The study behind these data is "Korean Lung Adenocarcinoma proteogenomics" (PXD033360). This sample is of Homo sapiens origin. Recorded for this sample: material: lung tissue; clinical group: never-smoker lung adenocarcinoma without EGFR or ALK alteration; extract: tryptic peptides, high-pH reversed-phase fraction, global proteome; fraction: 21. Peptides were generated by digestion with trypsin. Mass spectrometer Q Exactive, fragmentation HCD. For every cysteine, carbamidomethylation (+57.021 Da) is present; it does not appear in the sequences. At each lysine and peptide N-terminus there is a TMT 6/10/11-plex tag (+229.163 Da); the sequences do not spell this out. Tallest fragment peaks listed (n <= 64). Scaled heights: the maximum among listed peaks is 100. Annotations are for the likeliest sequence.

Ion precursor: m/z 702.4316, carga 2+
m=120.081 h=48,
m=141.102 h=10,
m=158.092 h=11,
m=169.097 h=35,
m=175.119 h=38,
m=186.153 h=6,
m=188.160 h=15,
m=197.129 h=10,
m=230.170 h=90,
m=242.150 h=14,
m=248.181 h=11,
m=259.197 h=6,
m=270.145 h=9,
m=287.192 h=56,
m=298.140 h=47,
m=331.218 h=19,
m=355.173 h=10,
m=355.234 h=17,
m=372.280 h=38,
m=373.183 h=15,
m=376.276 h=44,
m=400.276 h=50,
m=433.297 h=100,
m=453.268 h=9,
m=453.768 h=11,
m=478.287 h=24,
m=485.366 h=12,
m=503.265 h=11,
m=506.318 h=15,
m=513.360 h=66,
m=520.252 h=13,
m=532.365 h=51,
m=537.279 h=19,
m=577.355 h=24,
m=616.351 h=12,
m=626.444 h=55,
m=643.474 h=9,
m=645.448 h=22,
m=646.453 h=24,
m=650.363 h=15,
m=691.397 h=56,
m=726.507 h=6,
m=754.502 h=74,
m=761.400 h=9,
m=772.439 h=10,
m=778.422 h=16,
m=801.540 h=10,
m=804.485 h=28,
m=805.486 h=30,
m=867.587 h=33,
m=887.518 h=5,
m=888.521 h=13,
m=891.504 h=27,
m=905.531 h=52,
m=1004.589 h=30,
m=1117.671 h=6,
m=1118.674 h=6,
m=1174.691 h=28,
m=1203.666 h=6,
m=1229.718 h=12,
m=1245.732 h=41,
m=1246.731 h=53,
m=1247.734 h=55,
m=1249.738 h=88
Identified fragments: [(175.119, "y1 +R"), (537.279, "y5"), (650.363, "y6 +L"), (778.422, "y7 +Q"), (891.504, "y8 +L"), (1004.589, "y9 +L"), (1117.671, "y10 +I"), (287.192, "b1 +G"), (400.276, "b2 +I"), (513.360, "b3 +L"), (626.444, "b4 +L"), (754.502, "b5 +Q"), (867.587, "b6 +L"), (158.092, "y1-NH3"), (373.183, "y4-NH3"), (520.252, "y5-NH3"), (761.400, "y7-NH3"), (259.197, "a1"), (372.280, "a2"), (485.366, "a3"), (726.507, "a5"), (355.234, "int(LLQ)"), (120.081, "immonium F"), (230.170, "intact tag"), (1118.674, "y10 iso1")]
Interpretation: GILLQLFGGTR
Confidence: very high, 99%
Monoisotopic mass: 1402.8499 Da | Mass error: -0.9 ppm | Share of listed intensity explained: 42% | Cleavages seen: 7 of 10